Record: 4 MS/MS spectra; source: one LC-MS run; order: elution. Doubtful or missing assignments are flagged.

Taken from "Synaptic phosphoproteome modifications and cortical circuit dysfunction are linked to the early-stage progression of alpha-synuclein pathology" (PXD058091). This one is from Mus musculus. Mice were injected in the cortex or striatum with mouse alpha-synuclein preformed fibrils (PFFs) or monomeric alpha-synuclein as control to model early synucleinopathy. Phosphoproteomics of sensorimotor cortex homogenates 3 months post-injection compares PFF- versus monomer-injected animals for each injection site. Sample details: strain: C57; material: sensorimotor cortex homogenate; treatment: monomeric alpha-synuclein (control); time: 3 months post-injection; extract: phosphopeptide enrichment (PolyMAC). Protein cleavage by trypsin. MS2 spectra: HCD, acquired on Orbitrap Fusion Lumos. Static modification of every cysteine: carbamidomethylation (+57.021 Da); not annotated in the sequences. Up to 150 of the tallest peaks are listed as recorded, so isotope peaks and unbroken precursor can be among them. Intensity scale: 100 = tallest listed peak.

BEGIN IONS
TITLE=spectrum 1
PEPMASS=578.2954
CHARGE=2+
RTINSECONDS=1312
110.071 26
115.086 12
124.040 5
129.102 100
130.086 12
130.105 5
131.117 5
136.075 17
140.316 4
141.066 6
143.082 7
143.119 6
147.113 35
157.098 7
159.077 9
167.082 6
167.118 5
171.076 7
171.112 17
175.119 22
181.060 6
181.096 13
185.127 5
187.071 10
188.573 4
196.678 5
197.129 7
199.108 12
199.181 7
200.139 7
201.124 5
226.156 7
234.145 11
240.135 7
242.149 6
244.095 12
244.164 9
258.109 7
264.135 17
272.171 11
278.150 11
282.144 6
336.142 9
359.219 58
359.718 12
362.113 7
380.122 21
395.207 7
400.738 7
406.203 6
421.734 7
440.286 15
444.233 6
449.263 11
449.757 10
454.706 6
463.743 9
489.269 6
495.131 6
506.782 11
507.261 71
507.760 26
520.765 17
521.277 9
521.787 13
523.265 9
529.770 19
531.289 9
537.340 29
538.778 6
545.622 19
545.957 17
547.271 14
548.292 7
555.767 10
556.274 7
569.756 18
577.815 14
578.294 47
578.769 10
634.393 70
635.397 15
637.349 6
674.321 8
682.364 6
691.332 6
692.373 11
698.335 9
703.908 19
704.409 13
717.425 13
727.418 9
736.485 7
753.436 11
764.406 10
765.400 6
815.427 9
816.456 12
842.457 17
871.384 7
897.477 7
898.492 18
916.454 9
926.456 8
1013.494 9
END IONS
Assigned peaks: a2 at 115.086, y1-H2O at 129.102, y1-NH3 at 130.086, y1-H2O isotope at 130.105, b2 at 143.082, y1 at 147.113, b3 at 240.135, y7-H3PO4++ at 359.219, y7-H3PO4++ isotope at 359.718, int. PTT[+79.9663]-H2O at 362.113, int. PTT[+79.9663] at 380.122, y4 at 440.286, y9++ at 507.261, y9++ isotope at 507.760, b6-H3PO4 at 521.277, y5 at 537.340, parent++ at 578.294, y6 at 634.393, y6 isotope at 635.397, y7-H3PO4 at 717.425, y8 at 916.454
Putative IDs:
* AAPTT[+79.9663]PPPPVK | confident, 98%
Monoisotopic mass: 1154.5737 Da | Precursor error: +2.2 ppm | Share of listed intensity explained: 41% | Backbone bonds with an ion: 6 of 10

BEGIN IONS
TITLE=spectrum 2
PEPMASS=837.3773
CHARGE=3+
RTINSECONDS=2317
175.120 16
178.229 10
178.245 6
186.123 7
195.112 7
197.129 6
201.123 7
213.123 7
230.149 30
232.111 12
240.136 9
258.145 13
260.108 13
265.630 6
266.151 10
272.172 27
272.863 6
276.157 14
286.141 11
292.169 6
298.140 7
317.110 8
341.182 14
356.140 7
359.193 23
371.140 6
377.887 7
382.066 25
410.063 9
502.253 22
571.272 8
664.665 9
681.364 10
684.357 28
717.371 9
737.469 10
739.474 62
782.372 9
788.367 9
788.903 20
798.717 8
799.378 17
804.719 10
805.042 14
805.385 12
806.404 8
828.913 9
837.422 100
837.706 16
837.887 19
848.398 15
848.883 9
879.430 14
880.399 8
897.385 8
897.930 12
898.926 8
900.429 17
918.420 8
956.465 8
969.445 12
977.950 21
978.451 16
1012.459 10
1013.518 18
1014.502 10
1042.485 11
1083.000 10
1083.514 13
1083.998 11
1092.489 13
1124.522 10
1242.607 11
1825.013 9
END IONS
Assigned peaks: b2-NH3 at 213.123, b2 at 230.149, y2-H2O at 258.145, y2 at 276.157, y5-H3PO4++ at 286.141, int. SGGD at 317.110, b3-H2O at 341.182, b3 at 359.193, y4 at 502.253, y5-H3PO4 at 571.272, y6-H3PO4 at 684.357, b6 at 717.371, y7-H3PO4 at 799.378, parent-H3PO4+++ at 804.719, y16-H3PO4++ at 848.398, y16++ at 897.385, y17-H3PO4++ at 897.930, b9-H2O at 900.429, y18-H3PO4++ at 977.950, y18-H3PO4++ isotope at 978.451, y9-H3PO4 at 1013.518, y11-H3PO4 at 1242.607
Putative IDs:
* TKEVCVSGGDHTQLTDLS[+79.9663]PEEK | confident, 99%
Monoisotopic mass: 2509.1044 Da | Precursor error: +2.3 ppm | Share of listed intensity explained: 33% | Backbone bonds with an ion: 5 of 21

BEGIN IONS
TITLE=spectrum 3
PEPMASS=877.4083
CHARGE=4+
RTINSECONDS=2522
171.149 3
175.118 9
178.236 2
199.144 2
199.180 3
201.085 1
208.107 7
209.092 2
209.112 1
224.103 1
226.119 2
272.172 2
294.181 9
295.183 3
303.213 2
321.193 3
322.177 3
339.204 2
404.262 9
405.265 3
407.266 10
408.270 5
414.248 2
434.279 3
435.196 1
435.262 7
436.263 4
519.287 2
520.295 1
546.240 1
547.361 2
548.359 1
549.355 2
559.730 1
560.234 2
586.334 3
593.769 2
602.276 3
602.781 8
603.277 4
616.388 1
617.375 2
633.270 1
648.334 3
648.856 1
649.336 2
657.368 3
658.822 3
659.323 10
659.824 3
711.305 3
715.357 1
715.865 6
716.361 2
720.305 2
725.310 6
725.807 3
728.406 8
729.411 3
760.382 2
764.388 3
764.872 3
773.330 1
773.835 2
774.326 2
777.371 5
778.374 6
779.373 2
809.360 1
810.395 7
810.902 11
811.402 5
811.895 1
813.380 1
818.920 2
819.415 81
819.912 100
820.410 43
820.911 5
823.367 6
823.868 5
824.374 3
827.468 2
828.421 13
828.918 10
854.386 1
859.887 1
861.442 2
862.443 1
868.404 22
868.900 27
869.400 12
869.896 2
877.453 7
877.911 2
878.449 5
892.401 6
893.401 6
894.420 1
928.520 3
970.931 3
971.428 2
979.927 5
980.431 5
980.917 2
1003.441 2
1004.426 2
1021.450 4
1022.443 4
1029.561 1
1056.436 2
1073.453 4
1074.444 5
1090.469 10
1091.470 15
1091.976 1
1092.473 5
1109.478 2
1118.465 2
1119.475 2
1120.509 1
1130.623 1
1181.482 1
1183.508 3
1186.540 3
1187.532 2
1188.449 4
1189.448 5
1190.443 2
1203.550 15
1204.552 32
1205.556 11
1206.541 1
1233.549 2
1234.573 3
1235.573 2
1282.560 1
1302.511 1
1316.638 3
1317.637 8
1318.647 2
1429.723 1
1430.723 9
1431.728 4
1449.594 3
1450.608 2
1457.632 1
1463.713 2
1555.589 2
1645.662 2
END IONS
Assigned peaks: y1 at 175.118, y2 at 272.172, y4 at 414.248, y6 at 586.334, y14-H3PO4++ at 648.856, y7 at 657.368, b14++ at 725.310, b14++ isotope at 725.807, y8 at 728.406, y8 isotope at 729.411, b15++ at 773.835, b16++ at 823.367, b16++ isotope at 823.868, b16++ 2nd isotope at 824.374, y9 at 827.468, y10 at 928.520, b19-H2O++ at 970.931, b19-H2O++ isotope at 971.428, b19++ at 979.927, b19++ isotope at 980.431, y11 at 1029.561, b22-H3PO4++ at 1091.470, b22-H3PO4++ isotope at 1091.976, y12 at 1130.623, b12 at 1183.508, b14 at 1449.594, b14 isotope at 1450.608
Putative IDs:
* SRPPEQDGSGGDHEPVPSEPGS[+79.9663]PTTTVAATAAAPR | likely, 80%
* SRPPEQDGSGGDHEPVPS[+79.9663]EPGSPTTTVAATAAAPR | unlikely, 5%

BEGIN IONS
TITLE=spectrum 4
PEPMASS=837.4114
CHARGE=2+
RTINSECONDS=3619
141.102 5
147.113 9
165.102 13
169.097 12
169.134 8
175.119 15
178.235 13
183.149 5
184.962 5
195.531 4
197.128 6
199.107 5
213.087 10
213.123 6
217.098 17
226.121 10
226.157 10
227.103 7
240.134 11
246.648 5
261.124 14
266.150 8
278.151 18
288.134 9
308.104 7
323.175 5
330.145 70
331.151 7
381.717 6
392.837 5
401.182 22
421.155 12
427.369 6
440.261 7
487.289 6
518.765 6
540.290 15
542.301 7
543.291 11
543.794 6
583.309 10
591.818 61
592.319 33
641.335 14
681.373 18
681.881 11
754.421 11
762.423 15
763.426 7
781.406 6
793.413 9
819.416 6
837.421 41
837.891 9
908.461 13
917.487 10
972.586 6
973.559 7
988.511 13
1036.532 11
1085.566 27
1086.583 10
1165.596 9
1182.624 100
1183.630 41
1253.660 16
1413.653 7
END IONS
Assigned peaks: int. AP-CO at 141.102, y1 at 147.113, int. AP at 169.097, b2 at 261.124, int. APP at 266.150, int. FC at 308.104, b3 at 421.155, y4 at 540.290, int. PPAYL at 542.301, y9++ at 543.291, y9++ isotope at 543.794, y10-NH3++ at 583.309, y10++ at 591.818, y10++ isotope at 592.319, y5 at 641.335, y6 at 754.421, y7 at 917.487, y8 at 988.511, y9 at 1085.566, y10-NH3 at 1165.596, y10 at 1182.624, y10 isotope at 1183.630, y11 at 1253.660
Putative IDs:
* [+42.0106]-AFCAPPAYLTHQQK | confident, 99%
Monoisotopic mass: 1672.8032 Da | Precursor error: +3.0 ppm | Share of listed intensity explained: 48% | Backbone bonds with an ion: 10 of 13